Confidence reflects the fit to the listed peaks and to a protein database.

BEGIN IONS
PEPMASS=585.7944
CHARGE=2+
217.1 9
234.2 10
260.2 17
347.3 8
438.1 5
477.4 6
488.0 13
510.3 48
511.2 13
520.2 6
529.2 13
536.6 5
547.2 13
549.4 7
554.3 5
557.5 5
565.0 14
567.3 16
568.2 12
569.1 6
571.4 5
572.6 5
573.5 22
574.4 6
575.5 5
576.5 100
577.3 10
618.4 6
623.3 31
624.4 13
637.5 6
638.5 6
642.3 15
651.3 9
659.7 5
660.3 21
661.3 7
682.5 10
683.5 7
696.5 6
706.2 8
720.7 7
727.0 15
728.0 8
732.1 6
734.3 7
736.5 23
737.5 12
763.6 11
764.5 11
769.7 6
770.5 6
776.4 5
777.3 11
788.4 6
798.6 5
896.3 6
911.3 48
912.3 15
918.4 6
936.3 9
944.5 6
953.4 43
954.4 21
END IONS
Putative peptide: MQSYNISISK
ID confidence: 0.90
Competing matches: TDGC(+57.02)LIYLSK isolated at M+1 (0.05)
Different peptides fit this precursor.
Mods: none | Chemical formula: C50H83N13O17S | Mass error: -0.7 ppm | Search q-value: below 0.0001 | From protein: Fibropellin-1 (CGI_10027449, K1QDS6) | Residues: 1824-1833
Ions assigned (top candidate):
234.2 y2
260.2 b2
347.3 y3 or b3
510.3 b4
511.2 b4 isotope
547.2 y5
576.5 precursor-H2O++
911.3 y8
912.3 y8 isotope

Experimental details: Material from Magallana gigas was analysed. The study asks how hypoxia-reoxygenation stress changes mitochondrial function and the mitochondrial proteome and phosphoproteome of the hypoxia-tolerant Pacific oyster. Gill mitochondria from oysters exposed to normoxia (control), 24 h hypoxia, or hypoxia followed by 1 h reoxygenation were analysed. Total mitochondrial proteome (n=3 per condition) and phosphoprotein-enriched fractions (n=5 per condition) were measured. Sample details: material: gill mitochondria; extract: phosphoprotein-enriched mitochondrial proteins. Cleaved with trypsin. Expect fragment mass errors of up to 0.5 m/z.